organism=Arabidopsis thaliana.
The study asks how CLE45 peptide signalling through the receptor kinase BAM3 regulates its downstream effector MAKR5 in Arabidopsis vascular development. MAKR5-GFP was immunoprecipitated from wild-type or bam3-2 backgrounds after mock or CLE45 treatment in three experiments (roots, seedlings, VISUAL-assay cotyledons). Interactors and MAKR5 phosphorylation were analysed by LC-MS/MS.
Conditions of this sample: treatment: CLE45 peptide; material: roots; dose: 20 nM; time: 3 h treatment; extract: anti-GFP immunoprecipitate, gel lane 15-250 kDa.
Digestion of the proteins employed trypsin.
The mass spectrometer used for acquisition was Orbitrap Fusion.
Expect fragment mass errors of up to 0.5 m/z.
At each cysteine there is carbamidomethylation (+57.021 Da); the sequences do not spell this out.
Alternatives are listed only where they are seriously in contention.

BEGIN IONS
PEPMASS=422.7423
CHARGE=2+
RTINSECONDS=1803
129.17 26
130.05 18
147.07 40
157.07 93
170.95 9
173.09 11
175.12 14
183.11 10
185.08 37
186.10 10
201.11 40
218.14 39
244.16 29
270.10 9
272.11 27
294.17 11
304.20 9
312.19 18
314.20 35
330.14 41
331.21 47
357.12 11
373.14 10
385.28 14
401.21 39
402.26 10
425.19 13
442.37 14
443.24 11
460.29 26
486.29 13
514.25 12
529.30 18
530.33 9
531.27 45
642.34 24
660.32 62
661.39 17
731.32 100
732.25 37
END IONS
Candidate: LAEAELAK
Confidence: 0.99
Alternatives: none
Modified residues: none | Elemental formula: C37H65N9O13 | Monoisotopic mass: 843.4702 Da | Precursor error: -0.2 ppm | Matched intensity: 66% | Backbone bonds with an ion: 7 of 7 | Precursor neutral mass: 843.470 Da | Residues whose order the peaks leave open: none
Fragment annotation:
129.17: y1-H2O
147.07: y1
157.07: a2
185.08: b2
201.11: y2-NH3
218.14: y2
314.20: b3
331.21: y3
385.28: b4
460.29: y4
514.25: b5
531.27: y5
642.34: y6-H2O
660.32: y6
661.39: y6 isotope
731.32: y7
732.25: y7 isotope